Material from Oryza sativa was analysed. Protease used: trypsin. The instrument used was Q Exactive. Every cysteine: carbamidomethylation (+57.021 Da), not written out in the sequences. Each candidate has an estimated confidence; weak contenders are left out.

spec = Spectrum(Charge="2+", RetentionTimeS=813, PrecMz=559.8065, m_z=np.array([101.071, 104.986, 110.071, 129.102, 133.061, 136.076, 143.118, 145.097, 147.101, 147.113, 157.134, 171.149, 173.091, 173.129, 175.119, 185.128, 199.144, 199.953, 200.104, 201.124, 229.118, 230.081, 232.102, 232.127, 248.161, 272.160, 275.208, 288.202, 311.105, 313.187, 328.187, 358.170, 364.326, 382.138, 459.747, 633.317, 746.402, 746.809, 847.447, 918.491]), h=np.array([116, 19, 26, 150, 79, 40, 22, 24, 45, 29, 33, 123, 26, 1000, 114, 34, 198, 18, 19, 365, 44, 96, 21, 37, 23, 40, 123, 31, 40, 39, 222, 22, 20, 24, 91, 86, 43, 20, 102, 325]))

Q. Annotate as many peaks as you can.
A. 147.113 is y1; 275.208 is y2; 633.317 is y5; 746.402 is y6; 847.447 is y7; 918.491 is y8; 459.747 is y8++; 201.124 is b2; 272.160 is b3; 129.102 is y1-H2O; 173.129 is a2; 145.097 is internal-AT-CO; 173.091 is internal-AT

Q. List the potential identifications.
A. TVATLNEDKK (99%)

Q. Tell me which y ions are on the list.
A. y1, y2, y5, y6, y7 and y8.